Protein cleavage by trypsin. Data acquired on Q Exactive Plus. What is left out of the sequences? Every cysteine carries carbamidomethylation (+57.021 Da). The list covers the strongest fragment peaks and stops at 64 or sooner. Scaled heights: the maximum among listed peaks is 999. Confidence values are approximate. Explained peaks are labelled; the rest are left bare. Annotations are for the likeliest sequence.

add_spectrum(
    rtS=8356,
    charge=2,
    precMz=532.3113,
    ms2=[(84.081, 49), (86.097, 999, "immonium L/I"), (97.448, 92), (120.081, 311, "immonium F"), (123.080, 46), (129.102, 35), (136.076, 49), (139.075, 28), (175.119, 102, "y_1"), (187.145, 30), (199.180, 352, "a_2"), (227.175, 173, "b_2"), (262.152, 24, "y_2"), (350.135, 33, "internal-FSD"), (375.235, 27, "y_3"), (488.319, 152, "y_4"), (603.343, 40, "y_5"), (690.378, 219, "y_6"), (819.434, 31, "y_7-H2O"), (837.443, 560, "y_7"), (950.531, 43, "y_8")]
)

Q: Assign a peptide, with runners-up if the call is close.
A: ILFSDILSR
Chance of being right: 99%
Alternative assignments: -

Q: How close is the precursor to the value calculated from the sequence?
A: m/z (calc) = 532.3109; error = +0.7 ppm.

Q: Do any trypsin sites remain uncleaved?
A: None.

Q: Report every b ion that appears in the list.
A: b2.

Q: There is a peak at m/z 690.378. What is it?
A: m/z 690.378 is identified as y_6, representing the last 6 residues (SDILSR), charge 1+.